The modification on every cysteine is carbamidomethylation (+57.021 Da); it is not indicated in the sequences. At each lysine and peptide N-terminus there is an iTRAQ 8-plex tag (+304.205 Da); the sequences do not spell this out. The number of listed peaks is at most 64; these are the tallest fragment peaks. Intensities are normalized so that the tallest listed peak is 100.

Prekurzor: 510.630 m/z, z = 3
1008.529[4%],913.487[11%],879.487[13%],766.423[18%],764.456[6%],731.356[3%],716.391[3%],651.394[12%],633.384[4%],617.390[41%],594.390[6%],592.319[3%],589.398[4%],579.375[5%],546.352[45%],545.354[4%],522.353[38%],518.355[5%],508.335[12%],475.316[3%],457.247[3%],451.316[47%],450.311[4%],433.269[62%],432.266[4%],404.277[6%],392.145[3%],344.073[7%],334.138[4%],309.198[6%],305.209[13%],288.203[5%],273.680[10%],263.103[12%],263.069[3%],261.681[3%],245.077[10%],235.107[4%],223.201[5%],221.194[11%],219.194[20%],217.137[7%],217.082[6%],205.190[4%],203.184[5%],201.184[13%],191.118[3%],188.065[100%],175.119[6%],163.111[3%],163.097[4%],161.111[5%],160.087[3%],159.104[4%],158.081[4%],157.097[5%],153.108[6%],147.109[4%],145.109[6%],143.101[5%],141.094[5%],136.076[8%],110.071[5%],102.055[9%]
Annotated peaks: 433.269: b1; 451.316: y1; 546.352: b2; 617.390: b3; 522.353: y2; 766.423: y4; 879.487: b5; 305.209: whole tag; 263.103: internal FD; 651.394: y3; 913.487: y5; 245.077: internal DE; 102.055: immonium E; 764.456: b4; 217.082: internal DE-CO; 518.355: a2; 334.138: internal AFD; 1008.529: b6; 235.107: internal FD-CO; 633.384: y3-H2O; 589.398: a3; 392.145: internal FDE; 457.247: y5^2; 261.681: y2^2
Assignment: QIAFDEAK (99%)
Modifications: only the fixed ones
Calculated monoisotopic mass: 1528.8711 Da
Source protein: Uncharacterized protein (PTTT1_LOCUS766, A0A8J9X2A0)
Residues: 59-66
Taxon: Phaeodactylum tricornutum
Precursor neutral mass: 1528.868 Da

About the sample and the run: Sample species: Phaeodactylum tricornutum. Sample details: material: cells. Protease: trypsin. The mass spectrometer used for acquisition was LTQ Orbitrap Velos.